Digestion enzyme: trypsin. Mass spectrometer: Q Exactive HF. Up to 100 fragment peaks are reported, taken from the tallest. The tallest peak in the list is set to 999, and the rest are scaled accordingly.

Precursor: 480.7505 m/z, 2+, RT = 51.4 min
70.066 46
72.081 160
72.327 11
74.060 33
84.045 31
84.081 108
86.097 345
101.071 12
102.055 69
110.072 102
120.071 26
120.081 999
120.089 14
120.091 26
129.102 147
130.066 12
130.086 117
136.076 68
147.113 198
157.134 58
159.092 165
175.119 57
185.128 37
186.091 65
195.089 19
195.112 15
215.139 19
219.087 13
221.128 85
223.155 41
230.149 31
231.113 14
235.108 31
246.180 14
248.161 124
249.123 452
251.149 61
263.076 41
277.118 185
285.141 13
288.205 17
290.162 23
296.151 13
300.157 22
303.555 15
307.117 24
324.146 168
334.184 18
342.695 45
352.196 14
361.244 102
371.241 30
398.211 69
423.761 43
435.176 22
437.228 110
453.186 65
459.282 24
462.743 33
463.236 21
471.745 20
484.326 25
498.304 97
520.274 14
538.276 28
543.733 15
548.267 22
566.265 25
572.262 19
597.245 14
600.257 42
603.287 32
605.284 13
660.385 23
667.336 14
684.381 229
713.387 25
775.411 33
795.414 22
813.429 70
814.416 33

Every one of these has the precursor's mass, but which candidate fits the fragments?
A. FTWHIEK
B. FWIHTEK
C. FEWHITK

Candidate C. The matched b and y ions number 4 for A, 2 for B and 9 for C.

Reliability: near certain, 99%
Matched peaks:
ion	m/z
imm. F	120.081
a2	249.123
imm. L/I	86.097
y5	684.381
y1	147.113
b2	277.118
internal WH	324.146
imm. W	159.092
y1-18	129.102
y2	248.161
y1-17	130.086
internal WHI	437.228
imm. K-17	84.081
y3	361.244
imm. H	110.072
y4	498.304
y6	813.429
imm. E	102.055
y6-18^2+	398.211
internal EWH	453.186
internal HI	251.149
y5^2+	342.695
b4	600.257
internal HI-28	223.155
imm. T	74.060
imm. E-18	84.045
y2-18	230.149
internal WHIT	538.276
y6-18	795.414
internal EWH-18	435.176
parent-18^2+	471.745
internal IT	215.139
a4	572.262
y5-17^2+	334.184
internal HIT	352.196
internal WH-28	296.151